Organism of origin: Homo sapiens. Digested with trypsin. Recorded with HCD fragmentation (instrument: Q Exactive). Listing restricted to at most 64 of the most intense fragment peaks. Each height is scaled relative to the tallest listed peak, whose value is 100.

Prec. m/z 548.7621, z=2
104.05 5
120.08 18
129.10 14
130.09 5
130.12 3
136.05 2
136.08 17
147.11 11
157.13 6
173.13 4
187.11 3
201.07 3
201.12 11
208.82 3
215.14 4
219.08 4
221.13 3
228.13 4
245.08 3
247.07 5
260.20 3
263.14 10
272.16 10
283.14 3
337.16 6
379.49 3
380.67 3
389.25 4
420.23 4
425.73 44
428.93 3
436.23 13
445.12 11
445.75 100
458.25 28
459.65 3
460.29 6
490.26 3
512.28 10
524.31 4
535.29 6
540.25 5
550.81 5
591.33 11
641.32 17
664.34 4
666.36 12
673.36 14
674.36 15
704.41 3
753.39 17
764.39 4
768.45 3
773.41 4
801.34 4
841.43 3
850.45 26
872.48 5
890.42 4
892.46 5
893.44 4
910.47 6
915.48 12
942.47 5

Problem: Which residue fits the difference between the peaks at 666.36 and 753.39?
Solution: The gap is 87.03, which matches serine (S), residue mass 87.03.

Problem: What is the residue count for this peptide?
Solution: 9 residues in total.

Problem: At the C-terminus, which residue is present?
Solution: The residue is lysine (K).

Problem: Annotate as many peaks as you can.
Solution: 147.11 (y1 +K) | 260.20 (y2 +L) | 420.23 (y3 +C(+57.02)) | 666.36 (y5 +FV) | 753.39 (y6 +S) | 850.45 (y7 +P) | 425.73 (y7²⁺) | 247.07 (b2 +MD) | 129.10 (y1-H2O) | 130.09 (y1-NH3) | 219.08 (a2) | 540.25 (precursor-NH3²⁺) | 104.05 (imm M) | 120.08 (imm F)

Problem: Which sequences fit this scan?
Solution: MDPSFVC(+57.02)LK - secure

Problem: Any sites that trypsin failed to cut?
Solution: Missed sites: 0.

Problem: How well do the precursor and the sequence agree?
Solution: The m/z should be 548.7619 in theory, so the error is +0.3 ppm.

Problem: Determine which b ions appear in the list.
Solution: b2.